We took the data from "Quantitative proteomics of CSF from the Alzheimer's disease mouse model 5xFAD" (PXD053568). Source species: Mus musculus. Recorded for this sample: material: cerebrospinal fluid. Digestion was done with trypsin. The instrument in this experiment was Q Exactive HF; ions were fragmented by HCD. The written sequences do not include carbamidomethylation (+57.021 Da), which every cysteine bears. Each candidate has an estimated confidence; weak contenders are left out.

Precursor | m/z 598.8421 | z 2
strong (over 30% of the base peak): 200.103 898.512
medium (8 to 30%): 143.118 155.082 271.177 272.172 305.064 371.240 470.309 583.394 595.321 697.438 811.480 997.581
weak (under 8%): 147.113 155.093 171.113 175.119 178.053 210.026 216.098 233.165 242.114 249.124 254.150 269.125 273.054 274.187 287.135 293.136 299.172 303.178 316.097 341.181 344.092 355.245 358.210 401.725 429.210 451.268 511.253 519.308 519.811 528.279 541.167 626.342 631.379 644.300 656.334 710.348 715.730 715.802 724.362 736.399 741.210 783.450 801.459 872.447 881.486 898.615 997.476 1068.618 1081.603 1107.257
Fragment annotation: 272.172 is y2 +RP; 371.240 is y3 +V; 470.309 is y4 +V; 583.394 is y5 +I; 697.438 is y6 +N; 811.480 is y7 +N; 898.512 is y8 +S; 997.581 is y9 +V; 1068.618 is y10 +A; 200.103 is b3 +GAA; 299.172 is b4 +V; 881.486 is y8-NH3; 710.348 is b8-NH3; 271.177 is a4; 143.118 is internal-AV-CO; 171.113 is internal-AV; 355.245 is internal-VVR; 429.210 is internal-SNNI
Call: GAAVSNNIVVRP
Est. probability: 99%
Other candidates: nothing close
Mods: none; Species: Mus musculus; Cleavage: one end was not made by the enzyme; Order not fixed by the main ion series: G1-A2, R11-P12